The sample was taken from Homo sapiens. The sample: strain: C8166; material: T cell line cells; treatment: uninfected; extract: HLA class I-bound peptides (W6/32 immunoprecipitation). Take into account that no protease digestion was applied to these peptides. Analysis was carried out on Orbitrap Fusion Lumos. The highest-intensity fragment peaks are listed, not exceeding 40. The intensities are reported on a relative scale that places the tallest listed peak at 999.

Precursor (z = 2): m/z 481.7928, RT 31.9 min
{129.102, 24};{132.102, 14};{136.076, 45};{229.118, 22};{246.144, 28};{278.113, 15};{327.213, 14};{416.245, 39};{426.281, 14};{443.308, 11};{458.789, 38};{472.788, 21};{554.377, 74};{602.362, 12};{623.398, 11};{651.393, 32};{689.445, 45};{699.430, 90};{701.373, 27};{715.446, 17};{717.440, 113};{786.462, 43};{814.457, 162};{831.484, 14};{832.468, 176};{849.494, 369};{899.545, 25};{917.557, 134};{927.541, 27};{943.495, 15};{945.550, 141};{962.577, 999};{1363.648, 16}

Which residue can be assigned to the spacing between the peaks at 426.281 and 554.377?
A gap of 128.096 fits lysine (K), residue mass 128.095.

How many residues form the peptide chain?
It has 8 residues.

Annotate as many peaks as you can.
132.102 -> y1; 246.144 -> y2; 849.494 -> y7; 327.213 -> b3; 426.281 -> b4; 554.377 -> b5; 717.440 -> b6; 831.484 -> b7; 416.245 -> b7^2; 229.118 -> y2-17; 832.468 -> y7-17; 699.430 -> b6-18; 814.457 -> b7-17; 689.445 -> a6; 472.788 -> prec-18^2; 962.577 -> prec; 278.113 -> YN internal; 136.076 -> immonium Y

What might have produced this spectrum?
LGRVKYNL
Reliability: 0.99

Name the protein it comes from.
Ribonuclease H2 subunit A (RNASEH2A, O75792), residues 106 to 113.